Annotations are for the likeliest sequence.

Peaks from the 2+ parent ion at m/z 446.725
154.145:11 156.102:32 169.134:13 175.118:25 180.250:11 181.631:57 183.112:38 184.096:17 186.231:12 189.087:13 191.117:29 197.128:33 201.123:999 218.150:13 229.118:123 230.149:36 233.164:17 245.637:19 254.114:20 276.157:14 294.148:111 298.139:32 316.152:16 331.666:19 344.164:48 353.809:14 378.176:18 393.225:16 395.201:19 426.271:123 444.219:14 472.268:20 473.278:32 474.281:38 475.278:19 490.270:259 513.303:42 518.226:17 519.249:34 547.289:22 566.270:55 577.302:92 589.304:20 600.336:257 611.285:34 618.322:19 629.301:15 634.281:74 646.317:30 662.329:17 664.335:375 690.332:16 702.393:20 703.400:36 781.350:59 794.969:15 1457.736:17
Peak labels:
int PV-CO: 169.134
int PV: 197.128
a2: 201.123
b2: 229.118
y2-CH4SO: 230.149
y4++: 245.637
y2: 294.148
b3-H2O: 298.139
b3: 316.152
int PVM[Oxidation]: 344.164
y4-CH4SO: 426.271
y4: 490.270
y5-CH4SO: 513.303
y5: 577.302
y6-CH4SO: 600.336
y6-H2O: 646.317
y6: 664.335
First choice: DLSSPVM[Oxidation]K
Certainty: 95%
Competing matches: none
PTMs: oxidation on M7
Calculated mass: 891.4372 Da
Matched intensity: 72%
Bond coverage: 4 of 7
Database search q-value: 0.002
Organism: Saccharomyces cerevisiae
Measured neutral mass: 891.435 Da
Residues whose order the peaks leave open: D1-L2, P5-V6, M7-K8

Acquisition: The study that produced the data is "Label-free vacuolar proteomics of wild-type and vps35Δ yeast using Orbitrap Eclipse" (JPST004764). Sample organism: Saccharomyces cerevisiae. Sample conditions: strain: BY4741; material: isolated vacuoles; genotype: wild type; time: stationary phase. Proteolysis was carried out with trypsin. The fragmentation method was HCD, and the measurements were made on Orbitrap Eclipse.